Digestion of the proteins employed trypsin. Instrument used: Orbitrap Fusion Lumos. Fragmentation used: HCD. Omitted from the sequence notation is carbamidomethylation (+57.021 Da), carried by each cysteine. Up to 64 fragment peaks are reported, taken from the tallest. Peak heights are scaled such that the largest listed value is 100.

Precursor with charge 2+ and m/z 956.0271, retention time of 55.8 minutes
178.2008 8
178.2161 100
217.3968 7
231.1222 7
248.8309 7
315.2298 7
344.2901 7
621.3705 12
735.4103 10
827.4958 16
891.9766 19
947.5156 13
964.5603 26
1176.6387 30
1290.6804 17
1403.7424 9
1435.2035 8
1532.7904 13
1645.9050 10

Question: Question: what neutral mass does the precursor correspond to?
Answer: Result 1910.040 Da; calc: (m/z − 1.00728) × 2.

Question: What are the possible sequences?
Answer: KHLEINPDHPIVETLR (99%)

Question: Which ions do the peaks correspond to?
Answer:
1176.64: y10
964.56: y8
891.98: y15²⁺
1290.68: y11
827.50: y7
1532.79: y13
947.52: p-NH3²⁺
621.37: b5
735.41: b6
1645.91: y14
1403.74: y12

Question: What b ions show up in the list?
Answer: b5 and b6.

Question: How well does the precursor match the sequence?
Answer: Calculated m/z 956.0260 implies an error of +1.2 ppm.